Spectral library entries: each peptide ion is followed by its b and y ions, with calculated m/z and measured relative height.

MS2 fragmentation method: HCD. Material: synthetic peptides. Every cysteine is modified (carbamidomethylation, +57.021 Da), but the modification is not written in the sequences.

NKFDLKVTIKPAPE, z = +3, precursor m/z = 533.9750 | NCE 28
148.060 67 y1
243.145 224 b2
245.113 999 y2
316.150 24 y3
373.713 112 b6 2+
378.219 38 y7 2+
390.214 100 b3
413.203 300 y4
423.248 342 b7 2+
427.753 89 y8 2+
473.771 83 b8 2+
491.800 151 y9 2+
505.241 670 b4
530.313 36 b9 2+
541.298 220 y5
548.342 779 y10 2+
594.361 43 b10 2+
605.856 124 y11 2+
618.325 294 b5
642.887 52 b11 2+
654.382 230 y6
678.406 285 b12 2+
679.390 709 y12 2+
743.437 72 y13 2+
746.420 187 b6
755.430 587 y7
845.488 26 b7
854.498 368 y8
946.536 12 b8
982.593 11 y9
1059.620 16 b9

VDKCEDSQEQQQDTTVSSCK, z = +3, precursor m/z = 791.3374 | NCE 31
147.113 104 y1
307.143 152 y2
394.175 277 y3
481.208 999 y4
546.219 123 b9 2+
580.276 338 y5
610.248 131 b10 2+
632.271 198 b5
681.324 379 y6
747.298 200 b6
782.371 633 y7
897.398 700 y8
962.388 211 b8
1025.457 652 y9
1091.431 251 b9
1153.515 327 y10
1219.490 131 b10

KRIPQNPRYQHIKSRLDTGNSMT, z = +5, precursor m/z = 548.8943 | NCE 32
120.066 999 y1
251.106 33 y2
285.203 25 b2
473.597 162 b11 3+
511.292 58 b12 3+
553.990 24 b13 3+
577.333 115 b9 2+
641.362 179 b10 2+
709.892 387 b11 2+
711.071 98 b17 3+
763.761 224 b19 3+
766.434 30 b12 2+
801.775 893 b20 3+
830.786 409 b21 3+

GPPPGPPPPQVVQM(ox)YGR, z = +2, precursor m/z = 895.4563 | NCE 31
155.081 874 b2
175.119 96 y1
252.134 465 b3
349.187 217 b4
406.208 296 b5
503.261 145 b6
595.803 138 y10 2+
600.314 45 b7
644.329 119 y11 2+
670.298 72 y5
692.856 337 y12 2+
721.366 53 y13 2+
769.893 192 y14 2+
818.419 999 y15 2+
866.946 81 y16 2+
1190.599 106 y10
1287.651 208 y11
1384.704 208 y12
1441.726 150 y13
1538.778 331 y14
1635.831 147 y15

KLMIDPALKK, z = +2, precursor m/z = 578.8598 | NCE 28
147.113 284 y1
242.186 177 b2
275.208 159 y2
373.227 107 b3
388.292 49 y3
486.311 79 b4
514.812 140 y9 2+
556.382 999 y5
601.338 607 b5
671.409 201 y6
769.428 143 b7
784.493 305 y7
882.512 361 b8
915.533 981 y8
1010.607 181 b9
1028.617 625 y9

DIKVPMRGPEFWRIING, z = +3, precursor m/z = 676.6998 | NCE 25
229.118 71 b2
357.213 79 b3
456.282 226 b4
562.300 20 b10 2+
684.375 14 b6
738.382 12 y12 2+
786.909 999 y13 2+
836.443 502 y14 2+
900.491 288 y15 2+

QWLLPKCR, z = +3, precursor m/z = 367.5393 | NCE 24
175.119 44 y1
232.126 22 y3 2+
280.652 999 y4 2+
315.145 14 b2
335.150 170 y2
337.194 620 y5 2+
393.736 236 y6 2+
428.229 11 b3
463.245 193 y3
463.749 10 b7 2+
486.776 66 y7 2+
541.313 5 b4
560.297 732 y4
673.381 59 y5
786.465 10 y6